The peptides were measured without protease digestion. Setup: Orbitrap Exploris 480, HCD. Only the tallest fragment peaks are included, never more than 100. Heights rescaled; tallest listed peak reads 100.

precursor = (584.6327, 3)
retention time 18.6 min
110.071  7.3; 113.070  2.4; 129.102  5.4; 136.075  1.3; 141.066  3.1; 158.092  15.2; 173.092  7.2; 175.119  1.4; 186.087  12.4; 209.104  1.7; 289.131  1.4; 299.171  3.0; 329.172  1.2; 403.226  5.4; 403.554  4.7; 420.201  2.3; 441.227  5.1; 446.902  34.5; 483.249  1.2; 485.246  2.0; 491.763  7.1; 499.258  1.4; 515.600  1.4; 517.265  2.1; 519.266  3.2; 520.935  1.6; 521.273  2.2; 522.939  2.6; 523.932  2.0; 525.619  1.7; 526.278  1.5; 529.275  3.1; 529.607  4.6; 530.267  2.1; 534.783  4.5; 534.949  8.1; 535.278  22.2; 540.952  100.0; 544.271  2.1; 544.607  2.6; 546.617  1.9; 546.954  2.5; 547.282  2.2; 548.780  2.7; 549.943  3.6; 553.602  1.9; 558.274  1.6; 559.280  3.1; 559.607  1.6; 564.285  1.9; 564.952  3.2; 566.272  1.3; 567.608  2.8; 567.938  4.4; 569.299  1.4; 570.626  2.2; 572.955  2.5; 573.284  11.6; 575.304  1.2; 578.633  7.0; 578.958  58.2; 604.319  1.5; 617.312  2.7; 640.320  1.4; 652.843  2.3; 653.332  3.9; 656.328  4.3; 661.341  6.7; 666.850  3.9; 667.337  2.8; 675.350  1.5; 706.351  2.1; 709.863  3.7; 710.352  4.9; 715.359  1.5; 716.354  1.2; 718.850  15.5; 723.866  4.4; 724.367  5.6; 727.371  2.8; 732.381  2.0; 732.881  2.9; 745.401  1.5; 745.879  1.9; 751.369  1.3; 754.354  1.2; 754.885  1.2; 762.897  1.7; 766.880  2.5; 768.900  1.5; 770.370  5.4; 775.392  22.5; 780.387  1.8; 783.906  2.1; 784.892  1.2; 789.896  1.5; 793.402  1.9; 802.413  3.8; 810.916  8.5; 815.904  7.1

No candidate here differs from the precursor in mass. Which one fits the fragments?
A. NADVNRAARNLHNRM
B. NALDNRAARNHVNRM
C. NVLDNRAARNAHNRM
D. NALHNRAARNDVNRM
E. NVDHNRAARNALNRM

B, which is NALDNRAARNHVNRM. Matched b and y ions stand at 5 for A, 15 for B, 4 for C, 9 for D and 4 for E.

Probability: 99%
Fragment assignments:
110.071,immonium H
158.092,a2
186.087,b2
289.131,y2-NH3
299.171,b3
420.201,y3
483.249,b9-NH3²⁺
485.246,y12³⁺
491.763,b9²⁺
499.258,y8²⁺
519.266,y4
522.939,y13³⁺
534.783,y9²⁺
546.617,y14³⁺
546.954,y14³⁺ isotope
548.780,b10²⁺
578.633,precursor-H2O³⁺
578.958,precursor-NH3³⁺
604.319,y10-NH3²⁺
617.312,b11²⁺
656.328,y5
661.341,y11-NH3²⁺
666.850,b12²⁺
715.359,b13-NH3²⁺
718.850,y12-NH3²⁺
723.866,b13²⁺
724.367,b13²⁺ isotope
727.371,y12²⁺
770.370,y6
775.392,y13-NH3²⁺
783.906,y13²⁺
793.402,b14-NH3²⁺
810.916,y14-NH3²⁺